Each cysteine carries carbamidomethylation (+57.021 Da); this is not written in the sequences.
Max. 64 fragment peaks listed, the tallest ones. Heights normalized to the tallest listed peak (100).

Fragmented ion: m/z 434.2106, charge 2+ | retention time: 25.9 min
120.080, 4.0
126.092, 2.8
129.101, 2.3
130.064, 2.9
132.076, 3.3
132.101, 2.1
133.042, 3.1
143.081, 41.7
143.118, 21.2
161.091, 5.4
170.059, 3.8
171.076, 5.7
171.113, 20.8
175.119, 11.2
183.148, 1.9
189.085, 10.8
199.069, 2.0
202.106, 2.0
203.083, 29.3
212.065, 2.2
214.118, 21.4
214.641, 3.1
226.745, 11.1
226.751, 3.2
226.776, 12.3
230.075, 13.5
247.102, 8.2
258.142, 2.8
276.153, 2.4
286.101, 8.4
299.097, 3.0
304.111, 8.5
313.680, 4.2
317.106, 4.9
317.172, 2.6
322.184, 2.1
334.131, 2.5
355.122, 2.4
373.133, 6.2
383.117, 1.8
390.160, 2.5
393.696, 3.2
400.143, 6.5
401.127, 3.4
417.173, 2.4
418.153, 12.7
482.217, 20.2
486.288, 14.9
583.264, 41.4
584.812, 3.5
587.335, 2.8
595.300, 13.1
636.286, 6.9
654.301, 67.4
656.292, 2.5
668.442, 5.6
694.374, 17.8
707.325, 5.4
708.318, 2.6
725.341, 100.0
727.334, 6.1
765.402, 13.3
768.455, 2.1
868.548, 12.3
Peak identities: 725.341 -> y6, 654.301 -> y5, 143.081 -> b1, 583.264 -> y4, 214.118 -> b2, 482.217 -> y3, 175.119 -> y1, 636.286 -> y5-H2O, 707.325 -> y6-H2O, 120.080 -> F immonium, 133.042 -> C(cam) immonium, 708.318 -> y6-NH3, 322.184 -> y2
Suggested sequence: [Carbamyl]-VAATCFR (prob. 0.80); else something else (prob. 0.20)
Observed mass: 866.407 Da

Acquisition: The sample: material: venom (pooled per species); extract: in-solution tryptic digest (FASP); setting: wild-caught, Amazon rainforest. The proteins had been digested by trypsin. The data come from Orbitrap Exploris 480.